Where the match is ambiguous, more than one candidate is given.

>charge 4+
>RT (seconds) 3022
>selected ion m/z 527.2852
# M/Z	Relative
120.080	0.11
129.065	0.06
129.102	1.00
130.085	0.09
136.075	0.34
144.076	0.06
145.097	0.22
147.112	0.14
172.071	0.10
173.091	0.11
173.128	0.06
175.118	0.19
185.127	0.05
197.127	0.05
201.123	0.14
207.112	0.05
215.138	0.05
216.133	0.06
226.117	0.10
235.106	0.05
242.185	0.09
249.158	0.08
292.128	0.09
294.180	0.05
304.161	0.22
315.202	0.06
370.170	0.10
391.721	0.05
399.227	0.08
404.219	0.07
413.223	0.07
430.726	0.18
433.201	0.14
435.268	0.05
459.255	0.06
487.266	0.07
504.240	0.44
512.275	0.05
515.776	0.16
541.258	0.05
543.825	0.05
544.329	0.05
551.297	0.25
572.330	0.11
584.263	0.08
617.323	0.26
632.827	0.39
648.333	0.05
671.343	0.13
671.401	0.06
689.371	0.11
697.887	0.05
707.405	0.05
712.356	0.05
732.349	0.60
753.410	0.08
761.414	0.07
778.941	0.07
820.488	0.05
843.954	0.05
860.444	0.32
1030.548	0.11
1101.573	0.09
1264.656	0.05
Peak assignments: 175.118 = y_1, 304.161 = y_2, 433.201 = y_3, 504.240 = y_4, 617.323 = y_5, 732.349 = y_6, 860.444 = y_7, 430.726 = y_7++, 487.266 = y_8++, 1030.548 = y_9, 515.776 = y_9++, 551.297 = y_10++, 1264.656 = y_11, 632.827 = y_11++, 689.371 = y_12++, 753.410 = y_13++, 172.071 = b_1, 370.170 = b_3-NH3, 584.263 = b_5-NH3, 712.356 = b_6-NH3, 413.223 = b_7-NH3++, 144.076 = a_1, 129.065 = int(AG), 185.127 = int(LA), 207.112 = int(YA-CO), 216.133 = int(SK), 235.106 = int(YA), 242.185 = int(KL), 292.128 = int(YAG), 315.202 = int(SKV), 136.075 = imm. Y
What it could be:
1. [Carbamyl]-QSKVDKLYAGLKDLAEER - 0.99
Mods: carbamylation on the N-terminus
Calculated monoisotopic mass: 2105.1117 Da
Mass error: +0.0 ppm
Intensity explained: 59%
Cleavages seen: 14 of 17
Protein's organism: Homo sapiens

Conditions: Sample source (organism): Homo sapiens. Sample details: clinical group: histologically normal; time: fetal; material: testis; extract: basic reversed-phase peptide fractionation; method: basic reversed-phase fractionation, LTQ Orbitrap Elite; fraction: 10. Proteolysis was carried out with trypsin. The spectra were recorded with HCD fragmentation.